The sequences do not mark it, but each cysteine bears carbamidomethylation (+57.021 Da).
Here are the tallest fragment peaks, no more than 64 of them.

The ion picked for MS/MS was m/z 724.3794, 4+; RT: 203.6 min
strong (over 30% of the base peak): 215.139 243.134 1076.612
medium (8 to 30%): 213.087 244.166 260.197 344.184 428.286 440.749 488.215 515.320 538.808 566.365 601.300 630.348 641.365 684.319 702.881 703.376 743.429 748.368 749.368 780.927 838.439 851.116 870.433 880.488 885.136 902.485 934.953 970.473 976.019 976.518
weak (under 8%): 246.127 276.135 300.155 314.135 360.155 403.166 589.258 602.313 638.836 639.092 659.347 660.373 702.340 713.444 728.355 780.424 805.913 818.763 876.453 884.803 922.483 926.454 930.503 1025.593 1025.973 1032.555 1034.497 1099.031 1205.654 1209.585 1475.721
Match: LETPDFQLFKN[+0.9840]GVAQEPVHLDSPAIK - secure, 98%
Mods: deamidation on N11
Elemental formula: C132H204N32O41
Cleavages seen: 18 of 25
Protein: Alpha-1B-glycoprotein (A1BG, P04217)
Position in protein: 53-78
Observed mass: 2893.488 Da
Residues the ladder does not order: L1-E2, F6-Q7, G12-V13, A14-Q15, P17-V18, P23-A24, I25-K26
Ions assigned: 213.087 -> internal PD | 215.139 -> a2 | 243.134 -> b2 | 260.197 -> y2 | 276.135 -> internal FQ | 314.135 -> internal TPD | 344.184 -> b3 | 360.155 -> internal PDF | 428.286 -> y4 | 440.749 -> y8^2 | 488.215 -> internal PDFQ | 515.320 -> y5 | 538.808 -> y10^2 | 601.300 -> internal PDFQL | 630.348 -> y6 | 702.881 -> y13^2 | 743.429 -> y7 | 748.368 -> internal PDFQLF | 780.424 -> y21^3 | 780.927 -> y15^2 | 818.763 -> y22^3 | 838.439 -> y16^2 | 851.116 -> y23^3 | 880.488 -> y8 | 884.803 -> y24^3 | 885.136 -> y24^3 iso1 | 902.485 -> y17^2 | 926.454 -> b8-H2O | 976.019 -> y18^2 | 976.518 -> y18^2 iso1 | 1032.555 -> y19^2 | 1076.612 -> y10 | 1205.654 -> y11

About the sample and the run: In terms of species, the sample is from Homo sapiens. Conditions of this sample: material: high-grade serous ovarian tumour tissue; clinical group: high-grade serous ovarian cancer. Fragmentation mode: HCD.